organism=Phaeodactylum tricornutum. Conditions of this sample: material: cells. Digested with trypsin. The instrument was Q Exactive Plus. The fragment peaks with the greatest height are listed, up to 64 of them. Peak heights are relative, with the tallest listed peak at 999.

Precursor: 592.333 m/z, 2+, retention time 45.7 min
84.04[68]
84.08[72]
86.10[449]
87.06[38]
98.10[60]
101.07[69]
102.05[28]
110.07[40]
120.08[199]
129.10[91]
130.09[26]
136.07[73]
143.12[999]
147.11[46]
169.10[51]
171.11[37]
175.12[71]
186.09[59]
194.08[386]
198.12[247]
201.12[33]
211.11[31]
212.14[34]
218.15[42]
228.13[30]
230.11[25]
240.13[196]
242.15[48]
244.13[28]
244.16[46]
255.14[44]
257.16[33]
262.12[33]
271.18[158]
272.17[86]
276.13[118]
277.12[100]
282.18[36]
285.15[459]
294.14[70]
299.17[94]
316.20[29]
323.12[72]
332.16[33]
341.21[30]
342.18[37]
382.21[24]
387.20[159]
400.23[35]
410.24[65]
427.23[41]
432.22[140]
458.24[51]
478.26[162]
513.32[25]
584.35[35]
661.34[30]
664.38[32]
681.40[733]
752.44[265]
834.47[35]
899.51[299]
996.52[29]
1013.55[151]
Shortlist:
#1 (cam)-LNFAPAIQPR [0.90]
Modified residues: carbamidomethylation on the N-terminus
Calculated mass: 1182.6509 Da
Matched intensity: 67%
Identified fragments: 84.04 [Imm-Q-NH3], 86.10 [Imm-L/I], 87.06 [Imm-N], 101.07 [Imm-Q], 120.08 [Imm-F], 143.12 [a1], 169.10 [internal AP], 171.11 [b1], 175.12 [y1], 240.13 [internal APA], 242.15 [internal IQ], 255.14 [y2-NH3], 257.16 [a2], 262.12 [internal NF], 272.17 [y2], 282.18 [internal PAI], 285.15 [b2], 341.21 [y6 2+], 387.20 [internal FAPA], 400.23 [y3], 410.24 [internal PAIQ], 432.22 [b3], 513.32 [y4], 584.35 [y5], 664.38 [y6-NH3], 681.40 [y6], 752.44 [y7], 899.51 [y8], 996.52 [y9-NH3], 1013.55 [y9]